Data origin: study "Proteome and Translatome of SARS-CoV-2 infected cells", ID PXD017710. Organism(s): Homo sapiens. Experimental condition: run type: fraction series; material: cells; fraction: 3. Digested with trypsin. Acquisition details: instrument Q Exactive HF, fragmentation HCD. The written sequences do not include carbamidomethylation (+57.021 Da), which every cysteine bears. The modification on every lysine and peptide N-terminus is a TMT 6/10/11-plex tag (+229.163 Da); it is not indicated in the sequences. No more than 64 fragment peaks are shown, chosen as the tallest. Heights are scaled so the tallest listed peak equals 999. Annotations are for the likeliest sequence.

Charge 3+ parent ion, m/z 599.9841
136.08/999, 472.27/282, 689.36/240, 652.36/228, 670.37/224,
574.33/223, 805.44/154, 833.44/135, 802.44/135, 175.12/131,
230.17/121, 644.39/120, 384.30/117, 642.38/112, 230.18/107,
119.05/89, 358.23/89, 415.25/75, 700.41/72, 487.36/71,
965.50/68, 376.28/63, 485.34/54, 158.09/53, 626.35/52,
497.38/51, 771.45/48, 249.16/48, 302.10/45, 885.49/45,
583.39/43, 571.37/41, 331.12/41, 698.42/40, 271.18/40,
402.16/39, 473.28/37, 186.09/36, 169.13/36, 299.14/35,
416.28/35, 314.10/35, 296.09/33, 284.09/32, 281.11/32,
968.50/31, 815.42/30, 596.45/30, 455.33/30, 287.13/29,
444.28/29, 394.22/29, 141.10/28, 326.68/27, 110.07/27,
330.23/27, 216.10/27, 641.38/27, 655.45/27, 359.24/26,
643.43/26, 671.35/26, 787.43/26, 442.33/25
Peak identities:
y1+ +R	175.12
y3+ +AL	359.24
y4+ +N	473.28
y5+ +T	574.33
y6+ +D	689.36
y7+ +I	802.44
y8+ +Y	965.50
b1+ +Q	358.23
b2+ +G	415.25
b3+ +G	472.27
b5+ +PT	670.37
b6+ +Y	833.44
y1-NH3+	158.09
y2-NH3+	271.18
y6-H2O+	671.35
b5-H2O+	652.36
b6-H2O+	815.42
a1+	330.23
a3+	444.28
a5+	642.38
a6+	805.44
internal NA	186.09
internal TN	216.10
internal TNA	287.13
internal DTN	331.12
internal DTNA	402.16
immonium Y	136.08
intact tag	230.17
Peptide candidates:
1. QGGPTYYIDTNALR, probability 99%
Modified residues: only the fixed ones
Formula: C77[13C]4H125N20[15N]O25
Theoretical neutral mass: 1796.9260 Da
Share of listed intensity explained: 69%
Backbone bonds with an ion: 11 of 13
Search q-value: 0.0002
Source protein: Actin-like protein 6A (ACTL6A, O96019)
Location: 63-76
Order not shown by the fragments: P4-T5, A12-L13